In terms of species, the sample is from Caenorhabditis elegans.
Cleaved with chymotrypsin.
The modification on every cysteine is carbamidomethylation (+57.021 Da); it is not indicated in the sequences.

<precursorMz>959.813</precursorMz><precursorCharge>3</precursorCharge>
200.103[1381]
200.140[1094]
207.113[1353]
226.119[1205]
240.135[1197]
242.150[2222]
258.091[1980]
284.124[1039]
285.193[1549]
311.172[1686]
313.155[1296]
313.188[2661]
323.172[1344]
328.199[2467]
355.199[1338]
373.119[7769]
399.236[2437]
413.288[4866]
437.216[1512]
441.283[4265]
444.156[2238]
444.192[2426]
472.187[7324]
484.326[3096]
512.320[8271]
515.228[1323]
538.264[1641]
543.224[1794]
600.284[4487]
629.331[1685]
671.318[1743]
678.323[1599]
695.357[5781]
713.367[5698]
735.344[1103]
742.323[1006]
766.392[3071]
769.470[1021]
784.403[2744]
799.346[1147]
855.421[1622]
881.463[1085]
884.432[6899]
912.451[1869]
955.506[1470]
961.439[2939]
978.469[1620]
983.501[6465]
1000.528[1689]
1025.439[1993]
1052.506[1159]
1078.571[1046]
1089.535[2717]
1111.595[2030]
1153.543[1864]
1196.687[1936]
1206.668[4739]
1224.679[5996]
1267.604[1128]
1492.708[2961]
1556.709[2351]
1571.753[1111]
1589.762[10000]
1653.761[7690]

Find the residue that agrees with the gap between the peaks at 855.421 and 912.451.
They sit 57.030 apart, and that matches glycine (G) (residue mass 57.021).

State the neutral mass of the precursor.
M = (m/z − 1.00728) × 3 = 2876.417 Da.

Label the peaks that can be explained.
1589.762 (y15-64), 512.320 (b6), 373.119 (internal PCD), 1653.761 (y15), 472.187 (internal PCDV), 884.432 (b9), 983.501 (b10), 1224.679 (b12), 713.367 (internal PCDVKL), 413.288 (a5), 1206.668 (b12-18), 600.284 (internal PCDVK), 441.283 (b5), 484.326 (a6), 1492.708 (y14-64), 313.188 (internal AGAI), 328.199 (b4), 1556.709 (y14), 444.156 (internal APCD), 242.150 (internal GAI), 1111.595 (b11), 1196.687 (a12), 912.451 (y8), 311.172 (b4-17), 629.331 (y5), 538.264 (internal PPQNT), 855.421 (y7), 437.216 (internal PPQN), 955.506 (a10), 200.103 (internal AGA), 323.172 (internal PPQ), 355.199 (internal PEK), 313.155 (y2), 240.135 (b3-17), 1052.506 (y10-64), 1267.604 (y12-64), 200.140 (b2), 881.463 (b17(2+)), 284.124 (internal GPE)

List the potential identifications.
  KAGAIAPCDVKLPPQNTGM[Oxidation]GPEKTSFF (prob. 99%)

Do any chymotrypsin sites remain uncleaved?
Missed after F26; count 1.

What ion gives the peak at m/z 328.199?
Identity of m/z 328.199: b4 - the first 4 residues (KAGA), charge 1+.

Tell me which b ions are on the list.
b2, b4, b5, b6, b9, b10, b11, b12 and b17.

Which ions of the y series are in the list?
y2, y5, y7, y8, y14 and y15.